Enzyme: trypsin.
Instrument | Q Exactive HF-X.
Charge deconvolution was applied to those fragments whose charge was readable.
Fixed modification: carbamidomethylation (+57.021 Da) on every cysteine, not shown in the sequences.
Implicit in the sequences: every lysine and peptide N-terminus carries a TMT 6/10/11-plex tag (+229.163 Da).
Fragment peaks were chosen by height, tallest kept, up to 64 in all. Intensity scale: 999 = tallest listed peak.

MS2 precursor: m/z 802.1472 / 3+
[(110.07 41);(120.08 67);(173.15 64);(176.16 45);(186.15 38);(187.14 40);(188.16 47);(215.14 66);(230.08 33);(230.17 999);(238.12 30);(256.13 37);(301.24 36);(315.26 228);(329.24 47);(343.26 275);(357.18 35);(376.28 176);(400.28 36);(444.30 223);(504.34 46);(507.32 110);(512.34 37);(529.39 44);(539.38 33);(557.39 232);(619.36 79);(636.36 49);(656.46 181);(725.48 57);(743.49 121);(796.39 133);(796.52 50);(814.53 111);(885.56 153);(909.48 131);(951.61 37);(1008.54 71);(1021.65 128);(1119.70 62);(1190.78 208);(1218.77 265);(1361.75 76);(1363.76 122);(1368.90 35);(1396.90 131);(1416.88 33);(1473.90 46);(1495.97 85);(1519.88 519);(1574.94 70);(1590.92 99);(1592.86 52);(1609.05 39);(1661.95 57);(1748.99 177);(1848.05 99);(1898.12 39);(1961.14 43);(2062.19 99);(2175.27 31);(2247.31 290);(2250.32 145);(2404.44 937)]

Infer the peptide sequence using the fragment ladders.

The neutral mass is 2403.420 Da for the 3+ precursor at m/z 802.1472.

Stepping through the y ions from the C-terminus, beginning from water plus a proton (19.018):
y1 376.28: +357.26 = K(+229.16)
y2 507.32: +131.04 = M
y3 636.36: +129.04 = E
y4 796.39: +160.03 = C(+57.02)
y5 909.48: +113.09 = L/I
y6 1008.54: +99.06 = V
y? 1519.88: +511.34 = a stretch of undetermined residues
y? 1590.92: +71.04 = A
y? 1661.95: +71.03 = A
y? 1748.99: +87.04 = S
y? 1848.05: +99.06 = V
y? 1961.14: +113.09 = L/I
y? 2062.19: +101.05 = T
MH+ exceeds the last y ion by 342.24, corresponding to L/I with the terminal +229.16

Here is the b series, read from the N-terminus and starting from a proton (1.007):
b1 343.26: +342.25 = L/I with the terminal +229.16
b2 444.30: +101.04 = T
b3 557.39: +113.09 = L/I
b4 656.46: +99.07 = V
b5 743.49: +87.03 = S
b6 814.53: +71.04 = A
b7 885.56: +71.03 = A
b? 1396.90: +511.34 = a stretch of undetermined residues
b? 1495.97: +99.07 = V
b? 1609.05: +113.08 = L/I
b? 1898.12: +289.07 = perhaps C(+57.02) + E (order unknown)
Beyond the last b ion, up to the whole peptide (MH+, less water): 488.30 = perhaps K(+229.16) + M (order unknown)

What the steps support is LTLVSAA[511.34 Da]VLCEMK; they leave the rest open. Leu and Ile weigh the same, so both are written L.

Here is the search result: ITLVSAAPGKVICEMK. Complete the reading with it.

511.34 Da is PGK[TMT6plex], whose residues add up to 511.332.
The peptide's calculated mass is 2403.420 Da.

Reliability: 0.99
Peak labels:
  187.14 internal TL-CO
  215.14 internal TL
  230.17 whole tag
  315.26 a1
  343.26 b1
  376.28 y1
  444.30 b2
  507.32 y2
  512.34 internal PGK
  529.39 a3
  539.38 b3-H2O
  557.39 b3
  636.36 y3
  656.46 b4
  725.48 b5-H2O
  743.49 b5
  796.39 y4
  796.52 b6-H2O
  814.53 b6
  885.56 b7
  909.48 y5
  1008.54 y6
  1368.90 a10
  1396.90 b10
  1495.97 b11
  1519.88 y9
  1590.92 y10
  1609.05 b12
  1661.95 y11
  1748.99 y12
  1848.05 y13
  1898.12 b14
  1961.14 y14
  2062.19 y15
  2404.44 p